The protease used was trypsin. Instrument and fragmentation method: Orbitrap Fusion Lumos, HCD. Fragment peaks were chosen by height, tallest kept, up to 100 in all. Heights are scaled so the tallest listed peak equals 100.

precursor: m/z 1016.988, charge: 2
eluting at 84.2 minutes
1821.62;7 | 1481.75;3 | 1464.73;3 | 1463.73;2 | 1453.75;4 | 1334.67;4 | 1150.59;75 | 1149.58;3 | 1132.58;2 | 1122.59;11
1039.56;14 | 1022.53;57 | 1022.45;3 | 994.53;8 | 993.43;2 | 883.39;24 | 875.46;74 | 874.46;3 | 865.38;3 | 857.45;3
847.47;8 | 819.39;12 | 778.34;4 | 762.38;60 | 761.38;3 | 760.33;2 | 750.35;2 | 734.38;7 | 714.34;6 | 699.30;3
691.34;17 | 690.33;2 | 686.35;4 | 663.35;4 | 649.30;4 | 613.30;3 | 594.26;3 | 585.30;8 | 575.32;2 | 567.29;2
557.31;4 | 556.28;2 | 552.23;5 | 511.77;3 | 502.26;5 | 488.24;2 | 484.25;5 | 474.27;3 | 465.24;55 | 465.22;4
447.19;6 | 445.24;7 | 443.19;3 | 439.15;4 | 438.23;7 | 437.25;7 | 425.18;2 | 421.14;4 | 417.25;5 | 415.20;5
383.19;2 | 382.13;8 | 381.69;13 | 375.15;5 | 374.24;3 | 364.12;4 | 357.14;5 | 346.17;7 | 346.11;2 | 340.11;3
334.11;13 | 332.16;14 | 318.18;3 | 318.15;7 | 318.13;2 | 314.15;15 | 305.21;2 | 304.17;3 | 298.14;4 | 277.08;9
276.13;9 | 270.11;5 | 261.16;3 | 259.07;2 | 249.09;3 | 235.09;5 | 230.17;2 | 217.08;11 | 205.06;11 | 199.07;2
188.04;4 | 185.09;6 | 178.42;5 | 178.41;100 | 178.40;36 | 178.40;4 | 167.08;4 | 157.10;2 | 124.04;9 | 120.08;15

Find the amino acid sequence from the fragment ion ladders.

Given a precursor m/z of 1016.988 and a charge of 2+, the neutral mass equals 2031.961 Da.

The y-ion series, read from the C-terminus, with a start of 19.018 (water plus a proton):
y2 235.09: +216.07 = possibly D + T, or E + S (order not shown)
y3 382.13: +147.04 = M(+15.99)
y4 439.15: +57.02 = G
y5 552.23: +113.08 = L/I
y6 699.30: +147.07 = F
y8 883.39: +184.09 = possibly P + S (order not shown)
Gap from the last y ion to MH+: 1149.58 = residues not identified by this step

The b ions, taken from the N-terminus, build up from a proton (1.007):
b1 465.24: +464.23 = C(+57.02) with the terminal +304.21
b3 691.34: +226.10 = possibly E + P (order not shown)
b4 762.38: +71.04 = A
b5 875.46: +113.08 = L/I
b6 1022.53: +147.07 = F
b7 1150.59: +128.06 = Q
b9 1334.67: +184.08 = possibly P + S (order not shown)
b10 1481.75: +147.08 = F

From these steps alone: [TMTpro]-C[Carbamidomethyl]<gap 226.10>ALFQ<gap 184.08>FLGM[Oxidation]<gap 216.07>. I and L are not distinguished.

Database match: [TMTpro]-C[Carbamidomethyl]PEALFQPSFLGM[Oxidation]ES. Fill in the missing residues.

PE accounts for the 226.10 gap (calc. 226.095).
PS accounts for the 184.08 gap (calc. 184.085).
ES accounts for the 216.07 gap (calc. 216.075).
Calculated mass 2031.961 Da; observed 2031.961 Da.

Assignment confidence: almost certain, 99%
Fragment matches:
* 120.08 = F immonium
* 157.10 = internal-PS-CO
* 167.08 = internal-PS-H2O
* 185.09 = internal-PS
* 205.06 = internal-GM[Oxidation]
* 217.08 = y2-H2O
* 235.09 = y2
* 249.09 = internal-M[Oxidation]E-CO
* 259.07 = internal-M[Oxidation]E-H2O
* 261.16 = internal-LF
* 276.13 = internal-FQ
* 277.08 = internal-M[Oxidation]E
* 298.14 = internal-PEA
* 305.21 = whole tag
* 314.15 = internal-PSF-H2O
* 318.13 = y3-CH4SO
* 318.15 = internal-LGM[Oxidation]
* 318.18 = internal-FLG
* 332.16 = internal-PSF
* 334.11 = internal-GM[Oxidation]E
* 364.12 = y3-H2O
* 375.15 = y4-CH4SO
* 382.13 = y3
* 421.14 = y4-H2O
* 437.25 = a1
* 439.15 = y4
* 445.24 = internal-PSFL
* 447.19 = internal-LGM[Oxidation]E
* 465.22 = internal-FLGM[Oxidation]
* 465.24 = b1
* 488.24 = y5-CH4SO
* 502.26 = internal-PSFLG
* 552.23 = y5
* 649.30 = internal-PSFLGM[Oxidation]
* 663.35 = a3
* 686.35 = internal-PEALFQ
* 691.34 = b3
* 699.30 = y6
* 734.38 = a4
* 762.38 = b4
* 819.39 = y8-CH4SO
* 847.47 = a5
* 857.45 = b5-H2O
* 865.38 = y8-H2O
* 875.46 = b5
* 883.39 = y8
* 993.43 = y9-H2O
* 994.53 = a6
* 1022.53 = b6
* 1122.59 = a7
* 1132.58 = b7-H2O
* 1150.59 = b7
* 1334.67 = b9
* 1453.75 = a10
* 1463.73 = b10-H2O
* 1464.73 = b10-H2O isotope
* 1481.75 = b10